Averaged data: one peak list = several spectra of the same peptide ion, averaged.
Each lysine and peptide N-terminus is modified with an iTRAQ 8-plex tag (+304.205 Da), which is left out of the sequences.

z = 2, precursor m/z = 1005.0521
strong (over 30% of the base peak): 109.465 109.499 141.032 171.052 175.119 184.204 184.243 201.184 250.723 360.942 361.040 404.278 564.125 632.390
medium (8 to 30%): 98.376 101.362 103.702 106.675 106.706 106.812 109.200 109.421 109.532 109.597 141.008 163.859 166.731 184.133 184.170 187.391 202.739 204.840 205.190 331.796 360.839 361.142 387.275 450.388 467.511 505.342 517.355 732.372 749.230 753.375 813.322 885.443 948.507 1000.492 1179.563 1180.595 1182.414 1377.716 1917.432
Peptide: VLDVVYNASNNELVR
Match confidence: probable, 90%
Next best: none
Modifications: only the fixed ones | Molecular formula: C81[13C]7H145N24[15N]O28 | Calculated monoisotopic mass: 2008.0896 Da | Backbone bonds with an ion: 6 of 14
Identified fragments:
175.12,y1
387.28,y3
404.28,b1
517.36,b2
632.39,b3
885.44,y8-NH3
1179.56,y10
1377.72,y12

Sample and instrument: Organism(s): Arabidopsis thaliana. Fragmentation mode: HCD.